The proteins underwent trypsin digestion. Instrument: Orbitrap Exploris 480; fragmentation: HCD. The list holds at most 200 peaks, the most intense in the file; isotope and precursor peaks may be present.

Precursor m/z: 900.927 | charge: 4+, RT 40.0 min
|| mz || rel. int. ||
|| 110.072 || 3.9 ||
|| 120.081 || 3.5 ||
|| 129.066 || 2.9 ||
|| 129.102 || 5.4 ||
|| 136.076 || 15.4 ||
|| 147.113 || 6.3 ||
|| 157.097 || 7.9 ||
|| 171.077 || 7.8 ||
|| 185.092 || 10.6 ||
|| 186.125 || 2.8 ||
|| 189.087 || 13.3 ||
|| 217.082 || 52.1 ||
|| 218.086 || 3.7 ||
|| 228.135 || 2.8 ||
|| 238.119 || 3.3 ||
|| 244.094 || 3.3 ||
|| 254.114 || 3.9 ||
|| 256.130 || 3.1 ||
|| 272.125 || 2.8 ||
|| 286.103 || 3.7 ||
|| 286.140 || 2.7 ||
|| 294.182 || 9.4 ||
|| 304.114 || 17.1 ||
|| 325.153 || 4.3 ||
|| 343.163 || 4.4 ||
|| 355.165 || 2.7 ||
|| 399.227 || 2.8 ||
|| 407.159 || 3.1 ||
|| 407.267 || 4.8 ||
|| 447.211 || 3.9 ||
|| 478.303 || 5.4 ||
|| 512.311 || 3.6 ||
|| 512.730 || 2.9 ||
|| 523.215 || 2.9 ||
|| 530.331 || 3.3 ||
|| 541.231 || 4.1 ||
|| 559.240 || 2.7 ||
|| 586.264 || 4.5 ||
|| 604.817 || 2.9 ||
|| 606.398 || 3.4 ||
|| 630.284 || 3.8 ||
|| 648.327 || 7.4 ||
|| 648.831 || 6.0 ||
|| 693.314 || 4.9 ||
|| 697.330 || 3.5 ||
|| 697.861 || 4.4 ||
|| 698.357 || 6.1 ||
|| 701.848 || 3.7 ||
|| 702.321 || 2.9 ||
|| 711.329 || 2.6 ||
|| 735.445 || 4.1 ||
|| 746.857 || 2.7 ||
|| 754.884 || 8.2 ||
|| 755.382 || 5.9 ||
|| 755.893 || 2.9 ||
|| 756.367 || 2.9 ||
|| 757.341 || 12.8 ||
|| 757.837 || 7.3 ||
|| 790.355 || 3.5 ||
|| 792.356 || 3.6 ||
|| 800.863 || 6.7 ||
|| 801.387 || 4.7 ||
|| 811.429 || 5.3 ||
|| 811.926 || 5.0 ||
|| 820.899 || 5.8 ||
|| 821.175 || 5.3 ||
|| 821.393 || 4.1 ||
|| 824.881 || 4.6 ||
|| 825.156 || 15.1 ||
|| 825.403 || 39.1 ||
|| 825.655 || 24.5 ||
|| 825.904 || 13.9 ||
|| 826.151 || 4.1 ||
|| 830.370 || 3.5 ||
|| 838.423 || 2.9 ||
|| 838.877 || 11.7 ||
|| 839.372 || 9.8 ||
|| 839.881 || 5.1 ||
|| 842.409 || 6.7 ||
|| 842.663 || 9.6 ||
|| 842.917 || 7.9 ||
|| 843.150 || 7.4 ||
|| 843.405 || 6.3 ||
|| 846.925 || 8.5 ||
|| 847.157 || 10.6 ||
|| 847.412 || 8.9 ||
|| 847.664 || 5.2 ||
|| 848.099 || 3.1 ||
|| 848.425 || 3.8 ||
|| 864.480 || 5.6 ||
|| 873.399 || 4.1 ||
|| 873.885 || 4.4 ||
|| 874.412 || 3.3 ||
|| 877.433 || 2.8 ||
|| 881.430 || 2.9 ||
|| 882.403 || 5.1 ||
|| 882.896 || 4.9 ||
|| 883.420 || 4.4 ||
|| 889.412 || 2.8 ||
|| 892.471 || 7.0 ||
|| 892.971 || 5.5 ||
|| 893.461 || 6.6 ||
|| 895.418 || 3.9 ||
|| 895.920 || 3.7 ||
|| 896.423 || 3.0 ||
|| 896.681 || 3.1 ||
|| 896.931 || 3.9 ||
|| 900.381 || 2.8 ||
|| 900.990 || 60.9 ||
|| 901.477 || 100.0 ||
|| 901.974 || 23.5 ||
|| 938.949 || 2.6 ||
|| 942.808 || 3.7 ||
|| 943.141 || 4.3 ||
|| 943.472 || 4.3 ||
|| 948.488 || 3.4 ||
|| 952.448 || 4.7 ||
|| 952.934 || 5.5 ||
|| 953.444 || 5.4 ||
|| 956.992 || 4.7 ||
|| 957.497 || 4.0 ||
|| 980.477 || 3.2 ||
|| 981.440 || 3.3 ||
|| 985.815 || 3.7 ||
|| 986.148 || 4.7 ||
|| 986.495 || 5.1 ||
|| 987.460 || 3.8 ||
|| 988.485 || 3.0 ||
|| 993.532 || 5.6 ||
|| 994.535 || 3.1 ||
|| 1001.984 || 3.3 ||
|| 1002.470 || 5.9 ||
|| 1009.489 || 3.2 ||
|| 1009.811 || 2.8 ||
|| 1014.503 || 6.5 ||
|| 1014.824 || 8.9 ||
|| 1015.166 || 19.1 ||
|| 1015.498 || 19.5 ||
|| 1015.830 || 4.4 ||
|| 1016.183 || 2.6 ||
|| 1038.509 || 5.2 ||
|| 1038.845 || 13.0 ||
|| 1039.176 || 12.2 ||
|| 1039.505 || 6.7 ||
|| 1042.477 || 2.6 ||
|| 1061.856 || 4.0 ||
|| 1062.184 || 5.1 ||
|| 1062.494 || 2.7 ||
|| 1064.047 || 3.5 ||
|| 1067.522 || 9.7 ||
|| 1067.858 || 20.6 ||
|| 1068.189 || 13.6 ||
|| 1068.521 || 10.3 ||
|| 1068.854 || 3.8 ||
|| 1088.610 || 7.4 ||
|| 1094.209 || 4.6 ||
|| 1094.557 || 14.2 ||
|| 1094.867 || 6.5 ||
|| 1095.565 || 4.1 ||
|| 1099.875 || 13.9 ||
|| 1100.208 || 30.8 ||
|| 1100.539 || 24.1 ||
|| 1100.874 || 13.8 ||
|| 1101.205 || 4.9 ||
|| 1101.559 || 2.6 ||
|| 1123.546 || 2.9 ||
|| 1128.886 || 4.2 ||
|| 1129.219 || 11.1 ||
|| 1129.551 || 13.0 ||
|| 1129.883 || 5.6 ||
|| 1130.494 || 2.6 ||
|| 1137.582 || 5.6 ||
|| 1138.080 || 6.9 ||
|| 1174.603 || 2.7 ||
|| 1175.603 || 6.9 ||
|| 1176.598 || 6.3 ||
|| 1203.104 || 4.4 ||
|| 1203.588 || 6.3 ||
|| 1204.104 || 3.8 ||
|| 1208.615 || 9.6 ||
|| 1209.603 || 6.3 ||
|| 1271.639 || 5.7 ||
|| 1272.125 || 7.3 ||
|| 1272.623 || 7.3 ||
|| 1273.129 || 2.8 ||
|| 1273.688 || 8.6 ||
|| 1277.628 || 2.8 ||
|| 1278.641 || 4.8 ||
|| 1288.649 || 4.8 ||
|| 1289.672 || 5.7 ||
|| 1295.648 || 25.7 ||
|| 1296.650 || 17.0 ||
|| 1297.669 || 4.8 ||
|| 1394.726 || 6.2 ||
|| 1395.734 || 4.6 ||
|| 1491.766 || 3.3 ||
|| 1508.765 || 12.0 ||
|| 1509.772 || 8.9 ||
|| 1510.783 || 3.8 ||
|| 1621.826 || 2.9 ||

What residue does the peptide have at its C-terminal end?
Lysine [K].

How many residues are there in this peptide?
Number of residues: 32.

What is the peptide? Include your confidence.
TDSPSASEANVHMFVDQYINVSNTEEEKALFK (high)

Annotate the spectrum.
[(217.082, "b2"), (825.403, "y29++++ iso1"), (1100.208, "y29+++ iso1"), (1295.648, "y11"), (825.655, "y29++++ iso2"), (1100.539, "y29+++ iso2"), (1067.858, "y28+++ iso1"), (1015.498, "y26+++ iso2"), (1015.166, "y26+++ iso1"), (304.114, "b3"), (1296.650, "y11 iso1"), (136.076, "immonium Y"), (825.156, "y29++++"), (1094.557, "y9"), (825.904, "y29++++ iso3"), (1099.875, "y29+++"), (1100.874, "y29+++ iso3"), (1068.189, "y28+++ iso2"), (189.087, "a2"), (1129.551, "y30+++ iso2"), (1038.845, "y27+++ iso1"), (1039.176, "y27+++ iso2"), (1508.765, "y13"), (1129.219, "y30+++ iso1"), (185.092, "internal SP"), (1068.521, "y28+++ iso3"), (1067.522, "y28+++"), (1208.615, "y10"), (294.182, "y2"), (1509.772, "y13 iso1"), (1014.824, "y26+++"), (754.884, "y13++"), (157.097, "internal SP-CO"), (648.327, "y11++"), (1138.080, "y19++ iso1"), (1039.505, "y27+++ iso3"), (1014.503, "y17++"), (147.113, "y1"), (1394.726, "y12"), (698.357, "y12++ iso1"), (648.831, "y11++ iso1"), (755.382, "y13++ iso1"), (1271.639, "y21++"), (864.480, "y7"), (1137.582, "y19++"), (1129.883, "y30+++ iso3"), (993.532, "y8"), (129.102, "y1-H2O"), (478.303, "y4"), (811.429, "y14++"), (1038.509, "y27+++"), (811.926, "y14++ iso1"), (407.267, "y3"), (1278.641, "y11-NH3"), (956.992, "y16++"), (986.148, "y25+++ iso1"), (1395.734, "y12 iso1"), (1203.104, "y20++"), (1015.830, "y26+++ iso3"), (343.163, "internal VDQ"), (697.861, "y12++"), (943.141, "y24+++ iso1"), (943.472, "y24+++ iso2"), (1128.886, "y30+++"), (1095.565, "y9 iso1"), (541.231, "b6-H2O"), (735.445, "y6"), (957.497, "y16++ iso1"), (110.072, "immonium H"), (254.114, "internal SPS-H2O"), (896.931, "prec-NH3++++ iso1"), (1510.783, "y13 iso2"), (985.815, "y25+++"), (942.808, "y24+++"), (286.103, "b3-H2O"), (218.086, "b2 iso1"), (1064.047, "y18++"), (120.081, "immonium F"), (606.398, "y5"), (948.488, "y16-NH3++"), (244.094, "internal DQ"), (238.119, "internal PSA-H2O"), (1491.766, "y13-NH3"), (981.440, "b18-H2O++"), (256.130, "internal PSA"), (994.535, "y8 iso1"), (848.099, "y21+++"), (407.159, "internal DQY"), (896.681, "prec-NH3++++"), (604.817, "y10++"), (1621.826, "y14"), (1277.628, "y11-H2O"), (272.125, "internal SPS"), (228.135, "internal IN"), (559.240, "b6")]